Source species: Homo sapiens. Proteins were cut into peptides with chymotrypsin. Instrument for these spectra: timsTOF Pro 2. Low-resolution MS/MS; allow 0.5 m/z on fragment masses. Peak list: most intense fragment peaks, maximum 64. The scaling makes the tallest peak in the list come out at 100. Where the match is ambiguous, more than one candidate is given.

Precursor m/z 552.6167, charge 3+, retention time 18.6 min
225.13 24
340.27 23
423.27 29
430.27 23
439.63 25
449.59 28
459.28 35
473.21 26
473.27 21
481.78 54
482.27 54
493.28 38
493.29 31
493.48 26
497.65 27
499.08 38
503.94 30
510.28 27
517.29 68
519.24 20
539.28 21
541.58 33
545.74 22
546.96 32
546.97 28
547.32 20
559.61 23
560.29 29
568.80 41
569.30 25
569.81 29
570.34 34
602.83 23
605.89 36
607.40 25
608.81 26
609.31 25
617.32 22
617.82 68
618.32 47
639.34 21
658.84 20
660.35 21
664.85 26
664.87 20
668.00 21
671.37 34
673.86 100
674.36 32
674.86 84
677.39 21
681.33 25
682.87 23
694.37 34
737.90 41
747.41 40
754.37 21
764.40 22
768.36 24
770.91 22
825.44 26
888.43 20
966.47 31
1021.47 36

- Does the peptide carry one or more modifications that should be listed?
  No modification to report.

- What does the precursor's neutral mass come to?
  Multiplying (m/z − 1.00728) by 3 gives a neutral mass of 1654.828 Da.

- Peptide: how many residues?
  The peptide is 15 residues long.

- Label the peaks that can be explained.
  b(13)++: 673.86
b(10)++: 517.29
b(9)++: 481.78
b(11)++: 568.80
b(14)++: 737.90
y(9)++: 493.28
b(6): 671.37
b(5): 570.34
y(6): 694.37
precursor-H2O+++: 546.96
y(3): 423.27
b(13)-H2O++: 664.85
b(8): 825.44
b(7): 768.36
b(3): 340.27
b(12)++: 617.32
y(14)++: 764.40
y(6)-NH3: 677.39
y(12)++: 658.84
y(8): 888.43

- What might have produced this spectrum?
  KPNMVTPGHACPIKY
Confidence: 0.99

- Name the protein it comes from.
  Fructose-bisphosphate aldolase C (ALDOC, P09972), residues 230 to 244.